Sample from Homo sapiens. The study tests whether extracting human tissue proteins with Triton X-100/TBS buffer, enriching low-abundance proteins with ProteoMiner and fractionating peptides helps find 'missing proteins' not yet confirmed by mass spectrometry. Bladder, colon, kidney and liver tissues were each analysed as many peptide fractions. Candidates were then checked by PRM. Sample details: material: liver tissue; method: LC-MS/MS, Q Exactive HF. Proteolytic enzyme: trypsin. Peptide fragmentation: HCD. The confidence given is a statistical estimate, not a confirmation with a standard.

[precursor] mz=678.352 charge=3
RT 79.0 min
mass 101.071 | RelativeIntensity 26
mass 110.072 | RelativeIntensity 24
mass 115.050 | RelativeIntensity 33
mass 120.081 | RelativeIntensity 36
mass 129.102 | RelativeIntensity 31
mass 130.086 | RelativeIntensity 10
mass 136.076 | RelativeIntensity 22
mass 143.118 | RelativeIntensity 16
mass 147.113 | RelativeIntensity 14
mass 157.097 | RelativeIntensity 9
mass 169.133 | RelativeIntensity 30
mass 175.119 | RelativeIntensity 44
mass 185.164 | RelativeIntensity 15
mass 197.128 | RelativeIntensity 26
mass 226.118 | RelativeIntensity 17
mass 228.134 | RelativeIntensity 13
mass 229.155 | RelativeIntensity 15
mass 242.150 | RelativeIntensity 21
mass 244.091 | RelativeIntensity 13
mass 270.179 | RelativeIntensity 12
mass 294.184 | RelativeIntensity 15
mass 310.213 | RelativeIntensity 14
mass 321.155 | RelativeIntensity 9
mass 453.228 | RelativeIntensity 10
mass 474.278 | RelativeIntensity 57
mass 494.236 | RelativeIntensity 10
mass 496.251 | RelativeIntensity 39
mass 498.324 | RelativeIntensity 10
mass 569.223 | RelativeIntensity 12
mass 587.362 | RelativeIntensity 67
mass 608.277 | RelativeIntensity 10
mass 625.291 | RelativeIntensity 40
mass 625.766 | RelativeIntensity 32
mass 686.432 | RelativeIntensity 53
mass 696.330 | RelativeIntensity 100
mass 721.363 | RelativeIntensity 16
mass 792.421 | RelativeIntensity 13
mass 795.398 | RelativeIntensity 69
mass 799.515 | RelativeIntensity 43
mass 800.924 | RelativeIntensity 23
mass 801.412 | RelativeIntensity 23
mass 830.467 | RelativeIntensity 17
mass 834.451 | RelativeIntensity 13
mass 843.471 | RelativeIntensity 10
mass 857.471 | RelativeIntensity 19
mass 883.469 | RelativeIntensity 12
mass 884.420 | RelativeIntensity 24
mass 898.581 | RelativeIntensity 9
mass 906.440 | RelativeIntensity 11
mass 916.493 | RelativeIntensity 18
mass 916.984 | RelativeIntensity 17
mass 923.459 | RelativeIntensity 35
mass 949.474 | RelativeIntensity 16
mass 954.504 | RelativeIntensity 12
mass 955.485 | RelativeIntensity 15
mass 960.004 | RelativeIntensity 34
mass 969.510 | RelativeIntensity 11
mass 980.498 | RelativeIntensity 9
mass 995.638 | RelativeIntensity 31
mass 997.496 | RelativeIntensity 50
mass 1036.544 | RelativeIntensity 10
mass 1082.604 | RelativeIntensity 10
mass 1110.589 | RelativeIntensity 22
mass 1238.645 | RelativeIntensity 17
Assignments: 175.119: y1 +R; 496.251: y4 +SAY; 625.291: y5 +E; 696.330: y6 +A; 795.398: y7 +V; 923.459: y8 +Q; 1036.544: y9 +L; 830.467: y15 2+; 916.493: y17 2+ +GD; 960.004: y18 2+ +S; 115.050: b1 +(carb)-A; 884.420: b9; 997.496: b10 +L; 1110.589: b11 +L; 1238.645: b12 +Q; 321.155: y2-NH3; 906.440: y8-NH3; 453.228: y8-H2O 2+; 969.510: a10; 169.133: internal-PV-CO; 197.128: internal-PV; 228.134: internal-QV; 242.150: internal-LQ; 310.213: internal-PVL; 101.071: imm(Q); 136.076: imm(Y)
Candidates:
#1 (carb)-ASGDSARPVLLQVAESAYR	99%
Modifications: carbamylation on the N-terminus | Elemental formula: C86H141N27O30 | Matched intensity: 49% | Bonds covered: 11 of 18 | From protein: Electrogenic aspartate/glutamate antiporter SLC25A13, mitochondrial (SLC25A13, Q9UJS0) | Position in protein: 313-331 | Protein's organism: Homo sapiens | Precursor neutral mass: 2032.034 Da